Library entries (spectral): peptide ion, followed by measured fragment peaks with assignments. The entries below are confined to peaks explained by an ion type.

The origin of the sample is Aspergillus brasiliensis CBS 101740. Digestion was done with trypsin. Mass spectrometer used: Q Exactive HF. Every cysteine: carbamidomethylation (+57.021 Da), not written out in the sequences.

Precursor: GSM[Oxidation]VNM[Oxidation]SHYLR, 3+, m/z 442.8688
'451.264','999' "y3"
'175.119','801' "y1"
'117.066','643' "a2"
'468.717','599' "y7²⁺"
'588.326','555' "y4"
'145.060','537' "b2"
'288.202','520' "y2"
'675.355','437' "y5"
'110.071','415' "imm H"
'136.075','410' "imm Y"
'518.252','384' "y8²⁺"
'294.666','321' "y4²⁺"
'486.251','293' "y8-CH4SO²⁺"
'460.202','278' "y7-NH3²⁺"
Conf.: 0.99

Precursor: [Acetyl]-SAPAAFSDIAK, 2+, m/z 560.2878
'86.097','999' "imm L/I"
'120.081','979' "imm F"
'460.247','886' "y9²⁺"
'169.097','874' "int(AP)"
'751.398','873' "y7"
'822.435','873' "y8"
'141.102','771' "int(AP-CO)"
'680.356','599' "y6"
'240.133','509' "int(APA)"
'147.112','361' "y1"
'919.479','352' "y9"
'183.076','326' "b2-H2O"
'533.291','320' "y5"
'218.149','320' "y2"
'129.102','240' "y1-H2O"
'298.139','225' "b3"
'589.255','215' "int(PAAFSD)"
'331.233','197' "y3"
'84.081','174' "imm K-NH3"
'421.171','160' "int(AFSD)"
'369.174','152' "b4"
'446.256','124' "y4"
'130.086','124' "y1-NH3"
'200.139','98' "y2-H2O"
Conf.: 0.99

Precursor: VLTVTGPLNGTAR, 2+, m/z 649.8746
'886.474','999' "y9"
'785.420','585' "y8"
'185.164','482' "a2"
'246.156','451' "y2"
'1086.584','399' "y11"
'213.159','316' "b2"
'173.128','309' "int(TV-CO)"
'296.195','290' "b3-H2O"
'728.403','266' "y7"
'985.540','218' "y10"
'314.207','200' "b3"
'175.119','156' "y1"
'201.123','138' "int(TV)"
'364.706','103' "y7²⁺"
'404.221','62' "y4"
'228.134','59' "int(LN)"
Conf.: 0.99

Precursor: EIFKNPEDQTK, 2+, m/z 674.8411
'129.102','999' "y1-H2O"
'215.138','437' "a2"
'717.338','347' "y6"
'831.384','318' "y7"
'120.081','246' "imm F"
'959.474','172' "y8"
'1106.527','159' "y9"
'276.169','153' "int(FK)"
'243.133','147' "b2"
'147.112','109' "y1"
'390.209','104' "b3"
'665.831','97' "precursor-H2O²⁺"
Conf.: 0.99

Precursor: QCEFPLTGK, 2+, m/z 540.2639
'86.097','999' "imm L/I"
'120.082','664' "imm F"
'129.103','561' "y1-H2O"
'147.113','446' "y1"
'515.319','419' "y5"
'272.071','318' "b2-NH3"
'84.082','287' "imm K-NH3"
'204.133','235' "y2"
'305.182','195' "y3"
'102.056','178' "imm E"
'272.161','177' "int(LTG)"
'84.046','160' "imm E-H2O"
Conf.: 0.98